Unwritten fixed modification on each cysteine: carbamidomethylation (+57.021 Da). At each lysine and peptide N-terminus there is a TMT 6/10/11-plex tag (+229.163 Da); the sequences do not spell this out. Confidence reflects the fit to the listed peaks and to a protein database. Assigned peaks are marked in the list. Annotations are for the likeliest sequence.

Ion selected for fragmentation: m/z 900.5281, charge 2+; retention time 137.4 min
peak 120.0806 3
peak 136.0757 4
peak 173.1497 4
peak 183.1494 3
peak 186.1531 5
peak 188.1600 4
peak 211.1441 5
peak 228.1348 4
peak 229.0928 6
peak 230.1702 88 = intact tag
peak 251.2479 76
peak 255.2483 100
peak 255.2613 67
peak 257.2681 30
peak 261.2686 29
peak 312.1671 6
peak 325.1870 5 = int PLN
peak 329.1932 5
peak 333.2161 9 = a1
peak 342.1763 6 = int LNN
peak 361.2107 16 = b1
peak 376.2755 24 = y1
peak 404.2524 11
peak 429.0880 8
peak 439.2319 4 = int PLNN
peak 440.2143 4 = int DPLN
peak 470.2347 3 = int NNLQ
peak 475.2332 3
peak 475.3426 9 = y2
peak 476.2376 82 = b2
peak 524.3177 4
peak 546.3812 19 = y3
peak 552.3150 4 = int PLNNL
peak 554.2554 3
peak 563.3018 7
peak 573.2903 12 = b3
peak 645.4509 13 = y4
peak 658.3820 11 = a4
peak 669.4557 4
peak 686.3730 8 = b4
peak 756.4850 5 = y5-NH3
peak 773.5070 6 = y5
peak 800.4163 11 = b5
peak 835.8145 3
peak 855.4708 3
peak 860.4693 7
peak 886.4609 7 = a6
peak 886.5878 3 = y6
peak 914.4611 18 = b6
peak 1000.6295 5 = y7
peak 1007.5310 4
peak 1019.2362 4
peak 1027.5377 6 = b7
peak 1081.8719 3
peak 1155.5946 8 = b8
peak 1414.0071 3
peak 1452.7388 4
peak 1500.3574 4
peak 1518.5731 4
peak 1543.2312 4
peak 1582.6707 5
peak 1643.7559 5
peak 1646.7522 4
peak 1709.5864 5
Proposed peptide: MDPLNNLQVAVK (near certain, 99%)
Mods: only the fixed ones | Bonds covered: 11 of 11 | Precursor neutral mass: 1799.042 Da | Order taken from the database: none

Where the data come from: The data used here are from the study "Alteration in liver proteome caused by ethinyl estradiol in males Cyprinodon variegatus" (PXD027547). The sample material stems from Cyprinodon variegatus. Conditions of this sample: run type: fraction series; material: liver; sex: male; TMT mix: 5 ethinyl estradiol 100 ng/L pools and 5 solvent control (DMSO) pools; time: 7 days exposure. Cleaved with trypsin. The peptides were measured on LTQ Orbitrap Elite.